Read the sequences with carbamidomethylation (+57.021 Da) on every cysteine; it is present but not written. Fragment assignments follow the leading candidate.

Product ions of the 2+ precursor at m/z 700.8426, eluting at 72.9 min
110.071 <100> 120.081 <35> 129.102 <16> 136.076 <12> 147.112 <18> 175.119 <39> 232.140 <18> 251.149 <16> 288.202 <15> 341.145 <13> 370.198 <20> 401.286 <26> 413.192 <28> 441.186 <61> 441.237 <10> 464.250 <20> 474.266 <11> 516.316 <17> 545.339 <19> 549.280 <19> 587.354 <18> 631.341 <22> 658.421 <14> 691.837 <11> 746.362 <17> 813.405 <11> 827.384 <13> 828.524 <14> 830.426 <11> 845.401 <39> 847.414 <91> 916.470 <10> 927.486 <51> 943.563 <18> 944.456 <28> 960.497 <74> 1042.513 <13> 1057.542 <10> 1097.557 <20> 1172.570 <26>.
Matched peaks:
| m/z | ion |
|---|---|
| 110.071 | H immonium |
| 120.081 | F immonium |
| 175.119 | y1 |
| 251.149 | int HL |
| 288.202 | y2 |
| 401.286 | y3 |
| 413.192 | a3 |
| 441.186 | b3 |
| 516.316 | y4 |
| 549.280 | y9^2 |
| 631.341 | y5 |
| 691.837 | parent-H2O^2 |
| 746.362 | y6 |
| 847.414 | y7 |
| 960.497 | y8 |
| 1097.557 | y9 |
Sequence: [Formyl]-QFHLTDDDLLR
Estimated probability: 85%
Could also be: something unlisted, probability 15%
Theoretical neutral mass: 1399.6732 Da
Mass error: -1.8 ppm
Explained intensity: 58%
Cleavages seen: 9 of 10
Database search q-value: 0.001
Measured neutral mass: 1399.671 Da

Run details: Sample origin: Homo sapiens. Sample details: strain: VCaP; material: prostate cancer cell line. Protease used: trypsin. The fragmentation method was HCD, and the measurements were made on Q Exactive Plus.